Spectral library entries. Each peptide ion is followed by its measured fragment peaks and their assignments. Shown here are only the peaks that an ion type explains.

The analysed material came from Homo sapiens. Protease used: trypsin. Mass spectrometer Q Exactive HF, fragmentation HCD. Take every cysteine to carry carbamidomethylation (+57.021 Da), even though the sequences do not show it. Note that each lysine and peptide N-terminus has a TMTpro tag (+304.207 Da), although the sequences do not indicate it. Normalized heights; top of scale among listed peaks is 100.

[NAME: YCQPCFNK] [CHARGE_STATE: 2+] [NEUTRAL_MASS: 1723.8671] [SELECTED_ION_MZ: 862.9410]
#m/z (Th)	Intensity	Annotation
258.0909	8	internal PC
289.0969	5	internal CQ
305.2147	44	intact tag
405.1598	5	internal PCF
440.2833	30	a_1
451.3207	47	y_1
468.2785	53	b_1
519.2033	7	internal PCFN
565.3640	30	y_2
600.3149	16	a_2
628.3099	39	b_2
712.4327	21	y_3
728.3737	30	a_3
756.3685	74	b_3
854.4255	7	p-NH3 2+
872.4635	10	y_4
952.4924	7	y_5-NH3
969.5167	100	y_5
985.4560	6	a_5
1013.4514	11	b_5
1080.5521	9	y_6-NH3
1132.5293	7	a_6
1160.5212	8	b_6
1257.6073	12	y_7
1274.5616	10	b_7
How sure: 0.99

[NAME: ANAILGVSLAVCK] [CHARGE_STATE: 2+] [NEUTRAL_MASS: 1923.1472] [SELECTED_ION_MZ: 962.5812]
#m/z (Th)	Intensity	Annotation
305.2145	43	intact tag
348.2571	11	a_1
376.2526	53	b_1
451.3206	94	y_1
490.2954	38	b_2
533.3380	22	a_3
561.3326	93	b_3
611.3517	88	y_2
646.4190	25	a_4
674.4167	100	b_4
710.4199	46	y_3
781.4581	43	y_4
787.5004	58	b_5
844.5242	39	b_6
894.5447	18	y_5
943.5932	47	b_7
954.0690	10	p-NH3 2+
981.5746	52	y_6
1030.6205	25	b_8
1080.6458	10	y_7
1125.6997	17	b_9-H2O
1137.6637	46	y_8
1214.7469	22	b_10
1250.7484	37	y_9
1313.8136	12	b_11
1363.8322	11	y_10
How sure: 0.99

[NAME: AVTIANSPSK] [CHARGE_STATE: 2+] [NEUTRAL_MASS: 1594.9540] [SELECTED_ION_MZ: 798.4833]
#m/z (Th)	Intensity	Annotation
305.2147	37	intact tag
348.2568	17	a_1
376.2519	78	b_1
447.3260	10	a_2
451.3206	60	y_1
475.3205	61	b_2
538.3536	7	y_2
558.3583	13	b_3-H2O
576.3686	59	b_3
635.4059	100	y_3
661.4579	11	a_4
671.4419	14	b_4-H2O
689.4529	43	b_4
722.4379	43	y_4
760.4917	35	b_5
789.9725	16	p-NH3 2+
836.4811	30	y_5
874.5342	29	b_6
907.5193	44	y_6
943.5492	10	b_7-H2O
961.5685	30	b_7
1020.6037	16	y_7
1121.6505	22	y_8
1128.6227	9	b_9-NH3
1220.7211	9	y_9
How sure: 0.99

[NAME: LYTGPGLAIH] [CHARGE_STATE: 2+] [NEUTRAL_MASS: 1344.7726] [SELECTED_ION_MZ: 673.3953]
#m/z (Th)	Intensity	Annotation
110.0718	38	imm H
155.0817	3	internal GP
156.0771	100	y_1
212.1033	3	internal GPG
251.1506	4	y_2-H2O
268.1650	2	internal PGL
269.1612	15	y_2
305.2148	4	intact tag
313.1512	1	internal TGPG
325.1884	1	internal GPGL
339.2028	3	internal PGLA
340.1983	5	y_3
390.3036	5	a_1
418.2990	18	b_1
452.2872	1	internal PGLAI
453.2849	1	y_4
553.3687	2	a_2
581.3629	15	b_2
607.3587	3	y_6
654.4180	1	a_3
664.3950	4	p-H2O 2+
682.4109	13	b_3
721.4204	3	b_4-H2O
739.4322	22	b_4
865.5143	1	a_6
893.5070	33	b_6
928.4948	1	y_9
978.5973	8	a_7
1006.5910	14	b_7
1049.6353	1	a_8
1077.6281	18	b_8
1162.7227	2	a_9
1190.7098	4	b_9
How sure: 0.99